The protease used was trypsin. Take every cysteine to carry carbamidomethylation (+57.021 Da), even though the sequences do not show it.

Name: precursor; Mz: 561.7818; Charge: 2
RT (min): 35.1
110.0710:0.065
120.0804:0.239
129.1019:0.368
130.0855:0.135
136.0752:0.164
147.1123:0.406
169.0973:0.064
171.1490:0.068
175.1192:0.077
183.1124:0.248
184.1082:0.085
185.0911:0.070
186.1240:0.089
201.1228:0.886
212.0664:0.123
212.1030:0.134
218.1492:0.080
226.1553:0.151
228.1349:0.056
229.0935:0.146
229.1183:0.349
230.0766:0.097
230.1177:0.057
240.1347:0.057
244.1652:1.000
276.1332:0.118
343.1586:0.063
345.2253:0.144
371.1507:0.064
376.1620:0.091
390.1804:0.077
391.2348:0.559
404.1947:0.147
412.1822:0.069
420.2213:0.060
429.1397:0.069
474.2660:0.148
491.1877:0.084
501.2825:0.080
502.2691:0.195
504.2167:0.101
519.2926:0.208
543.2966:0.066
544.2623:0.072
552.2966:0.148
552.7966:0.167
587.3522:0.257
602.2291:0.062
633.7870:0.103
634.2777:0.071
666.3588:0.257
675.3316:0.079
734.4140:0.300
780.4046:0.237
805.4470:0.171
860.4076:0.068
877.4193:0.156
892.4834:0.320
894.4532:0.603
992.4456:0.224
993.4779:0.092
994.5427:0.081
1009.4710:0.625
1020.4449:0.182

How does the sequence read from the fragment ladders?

Converting the precursor at m/z 561.7818 (2+) to neutral mass gives 1121.549 Da.

y series from the C-terminal end, starting value H2O + H+ (19.018):
y1 147.1123: +128.0945 = K
y2 244.1652: +97.0529 = P
y3 391.2348: +147.0696 = F
y4 519.2926: +128.0578 = Q
y5 666.3588: +147.0662 = F
y6 780.4046: +114.0458 = N
y7 894.4532: +114.0486 = N
y8 1009.4710: +115.0178 = D
MH+ exceeds the last y ion by 113.09, corresponding to L/I

The b-ion series, read from the N-terminus, with a start of 1.007 (one proton):
b2 229.1183: +228.1110 = a gap, perhaps D + L/I, or E + V, or M + P
b3 343.1586: +114.0403 = N

matched_peptide = LDNNFQFPK; calculated_mass = 1121.551 Da. The masses do not tell L from I, so that choice is not read from the ladders.

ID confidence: 99%
Assignments:
  147.1123 y1
  244.1652 y2
  391.2348 y3
  519.2926 y4
  666.3588 y5
  780.4046 y6
  894.4532 y7
  1009.4710 y8
  229.1183 b2
  343.1586 b3
  129.1019 y1-H2O
  130.0855 y1-NH3
  226.1553 y2-H2O
  501.2825 y4-H2O
  502.2691 y4-NH3
  877.4193 y7-NH3
  992.4456 y8-NH3
  201.1228 a2
  229.0935 int. NN
  230.0766 int. DN
  276.1332 int. FQ
  376.1620 int. NNF
  491.1877 int. DNNF
  504.2167 int. NNFQ
  120.0804 F immonium